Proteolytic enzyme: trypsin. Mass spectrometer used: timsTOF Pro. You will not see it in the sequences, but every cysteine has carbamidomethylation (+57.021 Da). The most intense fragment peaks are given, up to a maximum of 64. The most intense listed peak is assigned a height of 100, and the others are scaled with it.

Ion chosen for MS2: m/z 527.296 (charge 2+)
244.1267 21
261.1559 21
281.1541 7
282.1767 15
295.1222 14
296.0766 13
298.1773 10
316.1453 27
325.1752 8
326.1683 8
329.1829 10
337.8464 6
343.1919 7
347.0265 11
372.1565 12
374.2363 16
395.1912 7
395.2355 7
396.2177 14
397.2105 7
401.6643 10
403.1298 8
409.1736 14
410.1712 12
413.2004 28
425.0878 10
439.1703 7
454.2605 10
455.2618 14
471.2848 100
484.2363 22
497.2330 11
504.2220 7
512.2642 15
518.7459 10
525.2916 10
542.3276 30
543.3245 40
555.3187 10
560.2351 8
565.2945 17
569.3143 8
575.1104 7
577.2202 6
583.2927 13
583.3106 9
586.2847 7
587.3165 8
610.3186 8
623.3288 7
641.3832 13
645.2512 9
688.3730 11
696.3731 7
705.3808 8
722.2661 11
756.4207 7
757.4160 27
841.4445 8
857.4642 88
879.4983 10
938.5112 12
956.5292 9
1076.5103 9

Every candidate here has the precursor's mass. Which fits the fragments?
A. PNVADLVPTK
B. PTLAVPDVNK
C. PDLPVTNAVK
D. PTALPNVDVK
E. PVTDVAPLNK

The answer is E. How many b and y ions match? 3 for A, 2 for B, 3 for C, 1 for D and 11 for E.

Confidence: 99%
Ion assignments: 261.1559 y2+ +NK | 374.2363 y3+ +L | 471.2848 y4+ +P | 542.3276 y5+ +A | 641.3832 y6+ +V | 756.4207 y7+ +D | 857.4642 y8+ +T | 956.5292 y9+ +V | 298.1773 b3+ +PVT | 413.2004 b4+ +D | 512.2642 b5+ +V | 583.3106 b6+ +A | 244.1267 y2-NH3+ | 454.2605 y4-NH3+ | 525.2916 y5-NH3+ | 938.5112 y9-H2O+ | 395.1912 b4-H2O+ | 565.2945 b6-H2O+